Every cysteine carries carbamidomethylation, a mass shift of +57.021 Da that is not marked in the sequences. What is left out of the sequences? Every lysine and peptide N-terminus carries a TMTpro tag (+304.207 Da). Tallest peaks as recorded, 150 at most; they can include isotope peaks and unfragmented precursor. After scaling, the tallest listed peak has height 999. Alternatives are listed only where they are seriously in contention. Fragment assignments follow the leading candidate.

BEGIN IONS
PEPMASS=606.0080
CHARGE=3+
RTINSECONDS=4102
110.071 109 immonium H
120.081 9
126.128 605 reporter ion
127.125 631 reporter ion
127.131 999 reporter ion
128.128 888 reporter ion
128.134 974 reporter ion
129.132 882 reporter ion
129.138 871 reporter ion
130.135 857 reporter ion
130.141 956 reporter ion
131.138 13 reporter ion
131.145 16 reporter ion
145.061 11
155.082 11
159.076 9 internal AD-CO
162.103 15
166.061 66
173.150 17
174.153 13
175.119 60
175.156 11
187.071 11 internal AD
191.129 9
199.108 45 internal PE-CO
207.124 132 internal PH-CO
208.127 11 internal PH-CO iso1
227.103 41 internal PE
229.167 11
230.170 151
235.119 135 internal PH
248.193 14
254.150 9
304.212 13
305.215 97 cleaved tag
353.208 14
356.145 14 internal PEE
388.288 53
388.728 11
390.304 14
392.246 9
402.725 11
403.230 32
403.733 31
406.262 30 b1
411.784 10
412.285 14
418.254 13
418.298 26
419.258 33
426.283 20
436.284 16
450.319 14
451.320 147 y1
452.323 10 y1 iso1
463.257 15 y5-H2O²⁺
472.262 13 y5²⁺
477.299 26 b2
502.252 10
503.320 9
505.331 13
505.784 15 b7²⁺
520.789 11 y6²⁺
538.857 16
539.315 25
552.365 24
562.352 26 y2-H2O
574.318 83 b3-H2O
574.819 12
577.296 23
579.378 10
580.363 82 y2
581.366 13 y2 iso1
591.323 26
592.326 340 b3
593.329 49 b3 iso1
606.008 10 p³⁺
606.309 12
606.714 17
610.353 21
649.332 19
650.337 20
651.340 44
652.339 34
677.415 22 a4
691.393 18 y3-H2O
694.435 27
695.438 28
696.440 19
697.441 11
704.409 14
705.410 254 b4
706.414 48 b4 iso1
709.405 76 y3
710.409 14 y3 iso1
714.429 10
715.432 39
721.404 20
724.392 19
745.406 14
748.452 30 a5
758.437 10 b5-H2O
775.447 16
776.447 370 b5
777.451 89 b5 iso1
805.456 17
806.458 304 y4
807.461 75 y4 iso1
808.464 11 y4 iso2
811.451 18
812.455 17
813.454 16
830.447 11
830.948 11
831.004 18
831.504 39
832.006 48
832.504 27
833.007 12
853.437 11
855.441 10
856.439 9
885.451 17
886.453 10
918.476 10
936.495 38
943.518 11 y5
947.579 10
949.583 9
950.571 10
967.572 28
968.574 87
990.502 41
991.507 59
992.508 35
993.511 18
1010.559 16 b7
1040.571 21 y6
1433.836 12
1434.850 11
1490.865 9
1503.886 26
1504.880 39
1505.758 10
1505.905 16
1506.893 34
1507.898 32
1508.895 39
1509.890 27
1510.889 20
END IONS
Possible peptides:
#1 TADLAPHPEEK, probability 0.99
Modifications: only the fixed ones
Calculated monoisotopic mass: 1815.0024 Da
Precursor mass error: -0.1 ppm
Share of listed intensity explained: 83%
Backbone bonds with an ion: 10 of 10
Source protein: Calcium uptake protein 1, mitochondrial (MICU1, Q9BPX6)
Protein positions: 89-99
Measured neutral mass: 1815.002 Da
Stretches of unproven order: none

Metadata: The material is from Homo sapiens. Digestion protease: trypsin. Instrument: Orbitrap Exploris 480 (fragmentation by HCD).